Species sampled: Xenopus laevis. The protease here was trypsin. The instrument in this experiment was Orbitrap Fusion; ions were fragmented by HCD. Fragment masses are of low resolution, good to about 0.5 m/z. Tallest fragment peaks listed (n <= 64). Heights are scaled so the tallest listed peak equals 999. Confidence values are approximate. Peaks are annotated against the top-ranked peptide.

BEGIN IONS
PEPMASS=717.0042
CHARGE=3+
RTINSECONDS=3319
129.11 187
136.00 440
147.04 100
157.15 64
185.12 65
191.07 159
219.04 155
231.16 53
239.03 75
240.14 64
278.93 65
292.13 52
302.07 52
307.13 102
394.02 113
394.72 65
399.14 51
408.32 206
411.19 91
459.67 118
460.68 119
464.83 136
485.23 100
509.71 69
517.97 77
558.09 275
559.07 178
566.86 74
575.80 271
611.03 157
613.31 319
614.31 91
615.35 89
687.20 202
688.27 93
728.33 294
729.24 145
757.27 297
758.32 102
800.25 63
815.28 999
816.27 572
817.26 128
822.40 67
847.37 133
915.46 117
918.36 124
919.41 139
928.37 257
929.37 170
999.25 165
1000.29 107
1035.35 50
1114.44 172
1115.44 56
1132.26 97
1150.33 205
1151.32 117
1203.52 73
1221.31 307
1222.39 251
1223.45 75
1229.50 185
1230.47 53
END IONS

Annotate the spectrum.
* 147.04 = y1
* 613.31 = y4
* 307.13 = y4^2
* 728.33 = y5
* 815.28 = y6
* 408.32 = y6^2
* 928.37 = y7
* 1114.44 = y9
* 1229.50 = y10
* 847.37 = y14^2
* 915.46 = y15^2
* 219.04 = b2
* 757.27 = b7
* 460.68 = b8^2
* 1035.35 = b9
* 1150.33 = b10
* 575.80 = b10^2
* 1221.31 = b11
* 302.07 = b3-H2O
* 566.86 = b10-H2O^2
* 191.07 = a2
* 292.13 = a3
* 464.83 = y7^2 or y11^3
* 558.09 = b5 or y9^2
* 136.00 = Y immonium
* 614.31 = y4 iso1
* 729.24 = y5 iso1
* 758.32 = b7 iso1
* 816.27 = y6 iso1
* 929.37 = y7 iso1
* 1115.44 = y9 iso1
* 1151.32 = b10 iso1
* 1222.39 = b11 iso1
* 1230.47 = y10 iso1

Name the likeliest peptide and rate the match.
  AFTHTAQYDDAISDYFRK, 99%

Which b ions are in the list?
b2, b7, b8, b9, b10 and b11.

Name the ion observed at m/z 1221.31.
mz=1221.31; ion=b11; description=the first 11 residues (AFTHTAQYDDA), charge 1+

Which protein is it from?
Bifunctional purine biosynthesis protein ATIC (LOC443576, Q6ING0), residues 180 to 197 (shared; other genes: 3).